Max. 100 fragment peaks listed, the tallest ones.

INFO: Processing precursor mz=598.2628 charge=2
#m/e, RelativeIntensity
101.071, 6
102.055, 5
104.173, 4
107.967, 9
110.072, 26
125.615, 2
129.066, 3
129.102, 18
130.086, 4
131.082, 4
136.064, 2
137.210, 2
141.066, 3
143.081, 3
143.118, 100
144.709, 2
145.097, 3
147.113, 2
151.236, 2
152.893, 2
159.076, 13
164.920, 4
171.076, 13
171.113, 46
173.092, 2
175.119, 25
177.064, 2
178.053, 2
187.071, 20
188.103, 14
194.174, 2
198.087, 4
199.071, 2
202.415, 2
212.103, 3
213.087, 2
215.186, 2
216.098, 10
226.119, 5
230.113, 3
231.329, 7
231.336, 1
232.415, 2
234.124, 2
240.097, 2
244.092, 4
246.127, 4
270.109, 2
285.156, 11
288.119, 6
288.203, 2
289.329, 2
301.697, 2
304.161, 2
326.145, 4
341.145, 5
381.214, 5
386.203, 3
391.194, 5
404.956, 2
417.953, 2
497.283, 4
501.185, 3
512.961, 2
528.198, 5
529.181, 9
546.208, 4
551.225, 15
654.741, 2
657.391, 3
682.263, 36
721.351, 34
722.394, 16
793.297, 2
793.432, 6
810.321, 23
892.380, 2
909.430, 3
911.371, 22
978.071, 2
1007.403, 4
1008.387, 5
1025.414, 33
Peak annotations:
- 175.119: y(1)
- 304.161: y(2)
- 391.194: y(3)
- 551.225: y(4)
- 682.263: y(5)
- 810.321: y(6)
- 911.371: y(7)
- 1025.414: y(8)
- 171.113: b(2)
- 285.156: b(3)
- 386.203: b(4)
- 793.297: y(6)-NH3
- 1007.403: y(8)-H2O
- 1008.387: y(8)-NH3
- 143.118: a(2)
- 188.103: int. NT-CO
- 198.087: int. NT-H2O
- 212.103: int. TQ-H2O
- 216.098: int. NT
- 230.113: int. TQ
- 101.071: imm Q
- 102.055: imm E
Shortlist:
  AVNTQMC(cam)SER, confident, 99%
Formula: C45H78N16O18S2
Bond coverage: 8 of 9
Species: Mus musculus
Measured neutral mass: 1194.511 Da

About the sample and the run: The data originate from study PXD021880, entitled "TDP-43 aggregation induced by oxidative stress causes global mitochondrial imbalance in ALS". Sample origin: Mus musculus. Protease used: trypsin. The experiment used Q Exactive HF as its mass spectrometer. Fragment m/z values are singly charged equivalents where a charge could be assigned, and as recorded otherwise.